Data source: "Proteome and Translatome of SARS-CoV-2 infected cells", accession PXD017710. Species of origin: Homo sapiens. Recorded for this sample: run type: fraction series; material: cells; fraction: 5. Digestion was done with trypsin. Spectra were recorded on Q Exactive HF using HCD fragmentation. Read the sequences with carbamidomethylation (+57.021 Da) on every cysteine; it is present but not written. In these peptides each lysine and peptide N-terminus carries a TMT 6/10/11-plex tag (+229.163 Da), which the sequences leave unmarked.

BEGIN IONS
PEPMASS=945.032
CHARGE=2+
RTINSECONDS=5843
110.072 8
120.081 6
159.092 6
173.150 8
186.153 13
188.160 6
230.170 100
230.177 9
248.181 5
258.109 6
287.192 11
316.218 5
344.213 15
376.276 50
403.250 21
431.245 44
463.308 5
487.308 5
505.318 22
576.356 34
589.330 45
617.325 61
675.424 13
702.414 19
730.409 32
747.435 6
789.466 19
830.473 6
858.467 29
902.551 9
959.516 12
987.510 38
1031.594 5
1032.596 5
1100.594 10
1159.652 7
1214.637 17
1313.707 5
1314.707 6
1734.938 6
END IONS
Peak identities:
  376.276 y_1
  505.318 y_2
  576.356 y_3
  675.424 y_4
  789.466 y_5
  902.551 y_6
  1031.594 y_7
  1159.652 y_8
  287.192 b_1
  344.213 b_2
  431.245 b_3
  617.325 b_4
  730.409 b_5
  858.467 b_6
  987.510 b_7
  1100.594 b_8
  1214.637 b_9
  1313.707 b_10
  487.308 y_2-H2O
  316.218 a_2
  403.250 a_3
  589.330 a_4
  702.414 a_5
  830.473 a_6
  959.516 a_7
  258.109 internal QE
  159.092 imm. W
  230.170 cleaved tag
  1032.596 y_7 isotope
  1314.707 b_10 isotope
Sequence: GGSWIQEINVAEK
Certainty: 99%
Other contenders: -
Mods: only the fixed ones | Elemental formula: C79[13C]8H139N19[15N]2O25 | Theoretical neutral mass: 1888.0460 Da | Intensity explained: 90% | Backbone bonds with an ion: 12 of 12 | Protein's organism: Homo sapiens | Precursor neutral mass: 1888.049 Da